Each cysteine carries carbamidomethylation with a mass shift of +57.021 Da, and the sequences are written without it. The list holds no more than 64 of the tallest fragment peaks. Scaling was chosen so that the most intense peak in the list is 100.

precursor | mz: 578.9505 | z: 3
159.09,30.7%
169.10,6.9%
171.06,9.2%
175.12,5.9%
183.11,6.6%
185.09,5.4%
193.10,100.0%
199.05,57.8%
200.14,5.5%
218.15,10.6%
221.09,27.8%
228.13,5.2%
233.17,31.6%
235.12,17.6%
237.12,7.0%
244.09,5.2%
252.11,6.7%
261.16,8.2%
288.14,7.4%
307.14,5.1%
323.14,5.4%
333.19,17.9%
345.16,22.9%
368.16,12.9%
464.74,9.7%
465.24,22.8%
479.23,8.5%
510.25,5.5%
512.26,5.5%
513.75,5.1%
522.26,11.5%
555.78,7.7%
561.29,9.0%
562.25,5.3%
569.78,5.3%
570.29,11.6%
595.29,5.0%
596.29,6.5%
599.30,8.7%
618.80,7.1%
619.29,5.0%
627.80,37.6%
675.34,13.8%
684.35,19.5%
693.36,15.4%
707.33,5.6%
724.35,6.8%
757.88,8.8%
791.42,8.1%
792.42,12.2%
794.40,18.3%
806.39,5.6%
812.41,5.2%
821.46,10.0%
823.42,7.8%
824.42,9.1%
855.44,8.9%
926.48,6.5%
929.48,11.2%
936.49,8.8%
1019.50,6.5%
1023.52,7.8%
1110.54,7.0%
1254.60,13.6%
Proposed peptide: GYFLGSSSDKLTCTAK
Probability correct: 99%
Monoisotopic mass: 1733.8294 Da
Precursor error: +0.1 ppm
Share of listed intensity explained: 47%
Bond coverage: 11 of 15
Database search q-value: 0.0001
Species: Bombyx mori
Order not shown by the fragments: G1-Y2, L11-T12, C13-T14, A15-K16
Ion assignments:
159.09,30.7% n/a
169.10,6.9% n/a
171.06,9.2% n/a
175.12,5.9% n/a
183.11,6.6% n/a
185.09,5.4% n/a
193.10,100.0% a2
199.05,57.8% n/a
200.14,5.5% y2-H2O
218.15,10.6% y2
221.09,27.8% b2
228.13,5.2% n/a
233.17,31.6% int FL-CO
235.12,17.6% n/a
237.12,7.0% n/a
244.09,5.2% n/a
252.11,6.7% n/a
261.16,8.2% int FL
288.14,7.4% n/a
307.14,5.1% n/a
323.14,5.4% n/a
333.19,17.9% n/a
345.16,22.9% n/a
368.16,12.9% b3
464.74,9.7% n/a
465.24,22.8% n/a
479.23,8.5% y4
510.25,5.5% n/a
512.26,5.5% y9++
513.75,5.1% n/a
522.26,11.5% n/a
555.78,7.7% y10++
561.29,9.0% n/a
562.25,5.3% n/a
569.78,5.3% n/a
570.29,11.6% n/a
595.29,5.0% n/a
596.29,6.5% n/a
599.30,8.7% y11++
618.80,7.1% y12-H2O++
619.29,5.0% y12-NH3++
627.80,37.6% y12++
675.34,13.8% y6-H2O
684.35,19.5% y13++
693.36,15.4% y6
707.33,5.6% n/a
724.35,6.8% n/a
757.88,8.8% y14++
791.42,8.1% n/a
792.42,12.2% n/a
794.40,18.3% n/a
806.39,5.6% n/a
812.41,5.2% n/a
821.46,10.0% y7
823.42,7.8% n/a
824.42,9.1% n/a
855.44,8.9% n/a
926.48,6.5% n/a
929.48,11.2% n/a
936.49,8.8% y8
1019.50,6.5% n/a
1023.52,7.8% y9
1110.54,7.0% y10
1254.60,13.6% y12

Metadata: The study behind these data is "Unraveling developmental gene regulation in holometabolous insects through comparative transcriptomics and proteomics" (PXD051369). The sample originates from Bombyx mori. Sample conditions: material: whole animal; time: egg, freshly laid (white); stage: egg. Digestion protease: trypsin. Instrument: Orbitrap Exploris 480 (fragmentation by HCD).